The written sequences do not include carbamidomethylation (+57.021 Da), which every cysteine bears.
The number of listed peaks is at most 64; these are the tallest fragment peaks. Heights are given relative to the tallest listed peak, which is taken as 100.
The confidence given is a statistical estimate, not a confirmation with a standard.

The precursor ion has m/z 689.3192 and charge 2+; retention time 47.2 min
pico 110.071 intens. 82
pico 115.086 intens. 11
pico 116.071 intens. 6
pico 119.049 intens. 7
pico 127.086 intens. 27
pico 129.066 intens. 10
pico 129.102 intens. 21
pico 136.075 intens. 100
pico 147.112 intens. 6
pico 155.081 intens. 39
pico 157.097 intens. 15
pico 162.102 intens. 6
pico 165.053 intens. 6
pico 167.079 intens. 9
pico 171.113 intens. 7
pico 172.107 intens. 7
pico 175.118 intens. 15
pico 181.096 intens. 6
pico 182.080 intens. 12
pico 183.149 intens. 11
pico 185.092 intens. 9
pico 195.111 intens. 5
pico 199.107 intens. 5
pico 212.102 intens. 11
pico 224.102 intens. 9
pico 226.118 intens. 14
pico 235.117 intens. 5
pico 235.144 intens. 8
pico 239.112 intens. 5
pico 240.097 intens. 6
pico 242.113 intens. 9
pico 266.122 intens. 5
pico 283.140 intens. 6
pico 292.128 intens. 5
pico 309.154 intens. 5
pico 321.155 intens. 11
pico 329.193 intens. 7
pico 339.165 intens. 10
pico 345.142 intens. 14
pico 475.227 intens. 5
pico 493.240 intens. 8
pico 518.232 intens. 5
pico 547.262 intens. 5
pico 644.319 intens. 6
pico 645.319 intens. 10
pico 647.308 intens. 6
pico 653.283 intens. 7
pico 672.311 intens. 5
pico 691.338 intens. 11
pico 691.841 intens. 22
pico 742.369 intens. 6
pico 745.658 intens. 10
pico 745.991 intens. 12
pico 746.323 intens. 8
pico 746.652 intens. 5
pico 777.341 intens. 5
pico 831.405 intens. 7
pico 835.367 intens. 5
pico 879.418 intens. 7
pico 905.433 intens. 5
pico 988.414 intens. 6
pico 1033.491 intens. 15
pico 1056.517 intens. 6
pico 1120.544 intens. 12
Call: DKELQQYQYY (prob. 65%); or something else (prob. 35%)
What each peak is: 136.075 is Imm-Y, 182.080 is y1, 226.118 is b2-H2O, 345.142 is y2, 742.369 is b6, 905.433 is b7, 1033.491 is b8

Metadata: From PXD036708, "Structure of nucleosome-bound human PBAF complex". The sample was sourced from Homo sapiens. Conditions of this sample: strain: Expi293F; material: purified recombinant PBAF complex bound to acetylated nucleosome; treatment: DSS cross-linking with ADP-BeF3. The digesting enzyme was trypsin. Spectra were acquired by HCD fragmentation; the instrument was Q Exactive.